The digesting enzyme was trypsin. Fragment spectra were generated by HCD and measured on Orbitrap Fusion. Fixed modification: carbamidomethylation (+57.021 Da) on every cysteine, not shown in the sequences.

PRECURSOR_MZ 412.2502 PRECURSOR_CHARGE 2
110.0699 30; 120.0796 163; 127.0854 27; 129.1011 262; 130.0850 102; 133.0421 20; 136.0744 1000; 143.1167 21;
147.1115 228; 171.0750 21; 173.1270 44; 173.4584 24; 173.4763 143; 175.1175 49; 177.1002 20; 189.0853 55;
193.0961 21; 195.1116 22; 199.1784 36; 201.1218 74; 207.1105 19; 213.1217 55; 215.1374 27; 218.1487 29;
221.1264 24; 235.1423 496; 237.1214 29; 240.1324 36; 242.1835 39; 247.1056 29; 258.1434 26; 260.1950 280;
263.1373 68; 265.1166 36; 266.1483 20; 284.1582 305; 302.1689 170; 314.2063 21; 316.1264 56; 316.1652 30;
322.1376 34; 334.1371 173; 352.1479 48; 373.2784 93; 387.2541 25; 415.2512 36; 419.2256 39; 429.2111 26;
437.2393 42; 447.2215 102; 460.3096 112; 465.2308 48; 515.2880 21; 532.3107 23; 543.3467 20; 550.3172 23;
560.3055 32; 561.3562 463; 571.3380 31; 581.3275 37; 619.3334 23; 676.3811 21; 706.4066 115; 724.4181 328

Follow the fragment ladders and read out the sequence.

The precursor ion at m/z 412.2502 carries charge 2+, so its neutral mass is 822.486 Da.

From a start of water plus a proton (19.018), the y ions read from the C-terminal end:
y1 147.1115: +128.0937 = K
y2 260.1950: +113.0835 = L/I
y3 373.2784: +113.0834 = L/I
y4 460.3096: +87.0312 = S
y5 561.3562: +101.0466 = T
y6 724.4181: +163.0619 = Y
From the last y ion to the intact peptide (MH+): 99.08 = V

The match is VYTSLLK (calculated mass 822.485 Da). These steps cannot tell L from I.

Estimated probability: 0.99
Assignments:
y1-H2O	129.10
y1-NH3	130.09
Imm-Y	136.07
y1	147.11
internal-TS-H2O	171.08
internal-SL-CO	173.13
internal-TS	189.09
internal-SL	201.12
a2	235.14
internal-YT-CO	237.12
y2-H2O	242.18
internal-YT-H2O	247.11
y2	260.20
b2	263.14
internal-YT	265.12
internal-TSL-H2O	284.16
internal-TSL	302.17
internal-SLL	314.21
internal-YTS-H2O	334.14
internal-YTS	352.15
y3	373.28
internal-TSLL	415.25
y4	460.31
internal-YTSL	465.23
y5-H2O	543.35
y5	561.36
y6-H2O	706.41
y6	724.42